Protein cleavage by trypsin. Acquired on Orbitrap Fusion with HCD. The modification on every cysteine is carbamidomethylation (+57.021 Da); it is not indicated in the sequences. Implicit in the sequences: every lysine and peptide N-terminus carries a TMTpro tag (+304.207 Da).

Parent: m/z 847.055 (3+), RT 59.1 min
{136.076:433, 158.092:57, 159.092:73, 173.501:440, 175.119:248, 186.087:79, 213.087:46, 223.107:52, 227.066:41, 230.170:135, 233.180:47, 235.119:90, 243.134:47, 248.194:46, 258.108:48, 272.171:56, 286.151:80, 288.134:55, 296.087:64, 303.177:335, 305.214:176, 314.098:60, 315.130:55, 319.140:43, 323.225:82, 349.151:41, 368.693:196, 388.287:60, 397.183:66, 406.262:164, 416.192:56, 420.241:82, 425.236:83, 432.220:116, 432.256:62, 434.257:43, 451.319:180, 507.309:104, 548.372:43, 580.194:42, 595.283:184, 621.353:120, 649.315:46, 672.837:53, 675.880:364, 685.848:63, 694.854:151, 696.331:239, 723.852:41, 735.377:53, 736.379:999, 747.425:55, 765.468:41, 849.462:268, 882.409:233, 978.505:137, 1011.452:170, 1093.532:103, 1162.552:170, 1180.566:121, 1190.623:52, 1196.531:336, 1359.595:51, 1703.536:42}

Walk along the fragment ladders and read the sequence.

Precursor at m/z 847.055 and 3+, hence neutral mass 2538.143 Da.

y series, reading in from the C-terminus, initial value water plus a proton (19.018):
y1 175.119: +156.101 = R
y2 303.177: +128.058 = Q
y3 432.220: +129.043 = E
y4 595.283: +163.063 = Y
y5 696.331: +101.048 = T
y6 882.409: +186.078 = W
y7 1011.452: +129.043 = E
y9 1196.531: +185.079 = maybe A + N, or G + Q; order not shown
y10 1359.595: +163.064 = Y
Gap between the last y ion and the whole peptide (MH+): 1179.56 = an unread stretch

Starting from a proton (1.007), the b series reads from the N-terminus:
b1 406.262: +405.255 = T with the terminal +304.21
b2 507.309: +101.047 = T
b3 621.353: +114.044 = N
b4 736.379: +115.026 = D
b5 849.462: +113.083 = L/I
b6 978.505: +129.043 = E
b7 1093.532: +115.027 = D
b8 1180.566: +87.034 = S

These singly charged ions give only part of the sequence: TTNDLEDSY<185.079>EWTYEQR. Any L could be I.

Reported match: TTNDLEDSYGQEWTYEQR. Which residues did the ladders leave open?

GQ accounts for the 185.079 gap (calc. 185.080).
Whole peptide: calculated 2538.147 Da, measured 2538.143.

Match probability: 0.99
Marked peaks: 175.119 [y1] | 303.177 [y2] | 432.220 [y3] | 595.283 [y4] | 696.331 [y5] | 882.409 [y6] | 1011.452 [y7] | 1196.531 [y9] | 1359.595 [y10] | 406.262 [b1] | 507.309 [b2] | 621.353 [b3] | 736.379 [b4] | 849.462 [b5] | 978.505 [b6] | 1093.532 [b7] | 1180.566 [b8] | 158.092 [y1-NH3] | 286.151 [y2-NH3] | 1162.552 [b8-H2O] | 186.087 [internal-GQ] | 243.134 [internal-LE] | 258.108 [internal-QE] | 288.134 [internal-WT] | 315.130 [internal-GQE] | 349.151 [internal-YGQ] | 136.076 [imm. Y] | 159.092 [imm. W] | 305.214 [cleaved tag]